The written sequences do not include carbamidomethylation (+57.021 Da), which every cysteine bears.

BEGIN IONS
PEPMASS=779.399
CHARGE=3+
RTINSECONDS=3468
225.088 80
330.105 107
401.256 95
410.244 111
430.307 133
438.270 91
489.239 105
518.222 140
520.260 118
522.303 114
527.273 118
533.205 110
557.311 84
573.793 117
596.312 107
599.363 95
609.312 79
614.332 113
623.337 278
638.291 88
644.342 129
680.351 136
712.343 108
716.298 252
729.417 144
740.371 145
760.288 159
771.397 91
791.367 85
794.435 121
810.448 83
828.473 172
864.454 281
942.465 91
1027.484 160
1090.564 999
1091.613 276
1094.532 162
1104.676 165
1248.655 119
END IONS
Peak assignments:
ion	m/z
b_5	557.311
y_11++	596.312
b_6	614.332
y_6	680.351
b_8-H2O	810.448
b_8	828.473
b_9-NH3	942.465
y_10	1090.564
Possible peptides:
#1 MLALQGITMDATPEAIAYLADK (90%)
Modifications: none; Backbone bonds with an ion: 6 of 21; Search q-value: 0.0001; Organism: Flavobacterium johnsoniae; Measured neutral mass: 2335.175 Da; Residues the ladder does not order: M1-Q5, I7-T8, M9-A11, P13-I16, A17-K22

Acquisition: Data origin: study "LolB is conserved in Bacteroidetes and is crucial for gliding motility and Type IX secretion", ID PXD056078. Organism(s): Flavobacterium johnsoniae. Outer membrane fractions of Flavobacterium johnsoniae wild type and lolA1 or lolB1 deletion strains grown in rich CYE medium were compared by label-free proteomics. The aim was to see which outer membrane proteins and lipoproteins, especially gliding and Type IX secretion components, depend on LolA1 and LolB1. Digest: trypsin. Data were collected on timsTOF Pro.